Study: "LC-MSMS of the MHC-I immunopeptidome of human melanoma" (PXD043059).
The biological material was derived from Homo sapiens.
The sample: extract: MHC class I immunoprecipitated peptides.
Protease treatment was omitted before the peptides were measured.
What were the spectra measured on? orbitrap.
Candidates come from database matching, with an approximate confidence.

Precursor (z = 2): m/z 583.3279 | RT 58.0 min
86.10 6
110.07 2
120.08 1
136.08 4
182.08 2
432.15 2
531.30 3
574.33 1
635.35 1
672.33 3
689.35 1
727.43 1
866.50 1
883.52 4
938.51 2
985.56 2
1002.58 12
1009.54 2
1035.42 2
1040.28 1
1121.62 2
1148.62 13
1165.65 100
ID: RAFGVPVRTY (prob. 90%)
Mods: none | Calculated monoisotopic mass: 1164.6404 Da | Mass error: +0.7 ppm | Bond coverage: 6 of 9 | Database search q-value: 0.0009 | Protein match: Cyclin-dependent kinase 2 (CDK2, P24941) | Protein positions: 150-159 | Species: Homo sapiens | Precursor neutral mass: 1164.641 Da
Ion assignments: 120.08 [Imm-F], 136.08 [Imm-Y], 182.08 [y1], 531.30 [b5], 574.33 [prec-H2O++], 635.35 [y5], 727.43 [b7], 866.50 [b8-NH3], 883.52 [b8], 938.51 [y8], 1009.54 [y9], 1165.65 [prec]